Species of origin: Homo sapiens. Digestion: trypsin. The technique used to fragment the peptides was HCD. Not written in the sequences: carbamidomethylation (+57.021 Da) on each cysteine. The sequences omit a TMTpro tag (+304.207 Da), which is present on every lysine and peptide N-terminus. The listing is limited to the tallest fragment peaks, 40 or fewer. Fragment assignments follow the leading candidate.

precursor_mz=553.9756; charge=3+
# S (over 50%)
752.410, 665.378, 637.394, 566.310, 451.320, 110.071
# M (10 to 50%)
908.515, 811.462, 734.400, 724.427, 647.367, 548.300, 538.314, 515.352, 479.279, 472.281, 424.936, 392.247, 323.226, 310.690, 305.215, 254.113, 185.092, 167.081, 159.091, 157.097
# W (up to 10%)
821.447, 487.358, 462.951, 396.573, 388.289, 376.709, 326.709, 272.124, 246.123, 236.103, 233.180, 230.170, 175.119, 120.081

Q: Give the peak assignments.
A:
157.097	int SP-28
159.091	imm. W
167.081	int SP-18
185.092	int SP
254.113	int SPS-18
272.124	int SPS
305.215	whole tag
310.690	y2-17^2+
392.247	b1
451.320	y1
479.279	b2
538.314	a3
548.300	precursor-17^3+
566.310	b3
637.394	y2
647.367	b4-18
665.378	b4
724.427	y3
734.400	b5-18
752.410	b5
811.462	y4
908.515	y5

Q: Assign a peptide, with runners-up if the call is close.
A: SSSVSPSSWK
P(correct): 90%

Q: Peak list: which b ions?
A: b1, b2, b3, b4 and b5.